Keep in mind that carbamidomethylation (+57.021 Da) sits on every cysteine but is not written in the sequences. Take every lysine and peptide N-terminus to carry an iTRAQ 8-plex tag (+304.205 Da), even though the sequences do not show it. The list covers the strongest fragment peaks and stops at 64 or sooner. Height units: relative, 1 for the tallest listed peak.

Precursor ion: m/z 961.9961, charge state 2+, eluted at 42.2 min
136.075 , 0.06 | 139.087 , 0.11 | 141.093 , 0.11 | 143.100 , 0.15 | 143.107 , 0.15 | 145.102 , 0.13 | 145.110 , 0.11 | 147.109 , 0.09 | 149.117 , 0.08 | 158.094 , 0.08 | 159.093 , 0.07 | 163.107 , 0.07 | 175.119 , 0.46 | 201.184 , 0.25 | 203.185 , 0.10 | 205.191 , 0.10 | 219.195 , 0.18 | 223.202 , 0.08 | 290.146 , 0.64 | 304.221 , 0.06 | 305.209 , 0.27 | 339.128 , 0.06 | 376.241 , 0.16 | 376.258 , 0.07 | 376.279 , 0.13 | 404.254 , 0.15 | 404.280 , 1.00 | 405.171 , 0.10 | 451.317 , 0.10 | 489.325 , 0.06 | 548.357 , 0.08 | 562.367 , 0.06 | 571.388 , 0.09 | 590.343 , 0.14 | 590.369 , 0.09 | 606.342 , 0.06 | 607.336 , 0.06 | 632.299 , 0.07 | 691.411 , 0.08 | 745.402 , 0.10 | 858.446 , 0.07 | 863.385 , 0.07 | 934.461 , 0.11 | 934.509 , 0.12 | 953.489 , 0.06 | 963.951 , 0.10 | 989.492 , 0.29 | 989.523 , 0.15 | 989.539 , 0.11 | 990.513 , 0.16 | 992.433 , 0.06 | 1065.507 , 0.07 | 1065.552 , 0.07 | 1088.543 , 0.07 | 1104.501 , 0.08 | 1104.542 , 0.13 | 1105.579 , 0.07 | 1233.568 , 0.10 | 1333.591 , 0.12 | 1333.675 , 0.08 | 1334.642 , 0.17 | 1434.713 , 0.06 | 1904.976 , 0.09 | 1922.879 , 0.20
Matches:
- VWTQDMILQVDDR (confidence 0.99)
Explained intensity: 39%; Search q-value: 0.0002; From protein: SH3 domain-containing protein (EPS8, A0ABI7Z1D7); Residues: 201-213; Organism: Felis catus
Assigned peaks:
y1-NH3: 158.094
W immonium: 159.093
y1: 175.119
y2: 290.146
a1: 376.279
b1: 404.280
y3: 405.171
a2: 562.367
b2: 590.369
y5: 632.299
b3: 691.411
y6: 745.402
b5: 934.509
precursor-NH3 2+: 953.489
y8: 989.523
b6: 1065.552
y9: 1104.542

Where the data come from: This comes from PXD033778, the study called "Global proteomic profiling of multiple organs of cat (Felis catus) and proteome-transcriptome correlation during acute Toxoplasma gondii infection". organism=Felis catus. Sample details: time: 7 days post-infection. Digestion was done with trypsin. Instrument = TripleTOF 5600.